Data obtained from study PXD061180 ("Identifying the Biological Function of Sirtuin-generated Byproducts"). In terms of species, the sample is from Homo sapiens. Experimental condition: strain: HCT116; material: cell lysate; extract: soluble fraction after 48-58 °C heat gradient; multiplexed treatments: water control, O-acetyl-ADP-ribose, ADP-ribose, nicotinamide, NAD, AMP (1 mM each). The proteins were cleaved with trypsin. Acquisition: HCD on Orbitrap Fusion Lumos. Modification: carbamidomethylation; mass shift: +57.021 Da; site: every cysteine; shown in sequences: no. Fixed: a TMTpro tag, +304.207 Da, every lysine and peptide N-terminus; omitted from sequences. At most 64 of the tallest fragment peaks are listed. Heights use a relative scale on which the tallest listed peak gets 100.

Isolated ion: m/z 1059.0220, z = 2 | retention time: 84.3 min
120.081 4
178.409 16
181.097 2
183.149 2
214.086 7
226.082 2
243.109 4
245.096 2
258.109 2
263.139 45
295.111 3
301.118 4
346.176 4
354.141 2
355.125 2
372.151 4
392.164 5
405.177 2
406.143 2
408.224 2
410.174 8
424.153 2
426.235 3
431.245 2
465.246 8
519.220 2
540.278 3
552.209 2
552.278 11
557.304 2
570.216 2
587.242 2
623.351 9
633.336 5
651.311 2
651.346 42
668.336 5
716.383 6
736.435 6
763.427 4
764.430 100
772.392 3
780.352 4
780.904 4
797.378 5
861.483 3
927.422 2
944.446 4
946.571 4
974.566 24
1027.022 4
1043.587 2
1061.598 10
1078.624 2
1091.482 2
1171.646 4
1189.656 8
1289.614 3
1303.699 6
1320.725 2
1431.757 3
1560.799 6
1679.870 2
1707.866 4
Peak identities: 120.081 = imm F, 243.109 = internal QN, 245.096 = internal M(+15.99)P, 258.109 = internal QE, 263.139 = y2, 295.111 = internal FM(+15.99), 346.176 = y3-CH4SO, 354.141 = internal NQE-H2O, 372.151 = internal NQE, 392.164 = y3-H2O, 405.177 = internal QEF, 406.143 = internal EFM(+15.99)-H2O, 410.174 = y3, 424.153 = internal EFM(+15.99), 426.235 = internal PLSQ, 465.246 = b1, 519.220 = internal NQEF, 540.278 = internal PLSQN, 552.209 = internal QEFM(+15.99), 552.278 = b2, 623.351 = a3, 633.336 = b3-H2O, 651.346 = b3, 668.336 = internal PLSQNQ, 736.435 = a4, 764.430 = b4, 861.483 = b5, 946.571 = a6, 974.566 = b6, 1027.022 = prec-CH4SO(2+), 1043.587 = b7-H2O, 1061.598 = b7, 1171.646 = b8-H2O, 1189.656 = b8, 1289.614 = y11-CH4SO, 1303.699 = b9, 1431.757 = b10, 1560.799 = b11, 1679.870 = a12, 1707.866 = b12
Proposed sequence: CSVLPLSQNQEFM(+15.99)PF (0.99)
Mods: oxidation on M13
Molecular formula: C88[13C]7H146N20[15N]2O28S2
Error: +0.0 ppm
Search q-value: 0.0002
Source protein: Glycine--tRNA ligase (GARS1, P41250)
Residues: 616-630
Neutral mass: 2116.029 Da
Order taken from the database: P14-F15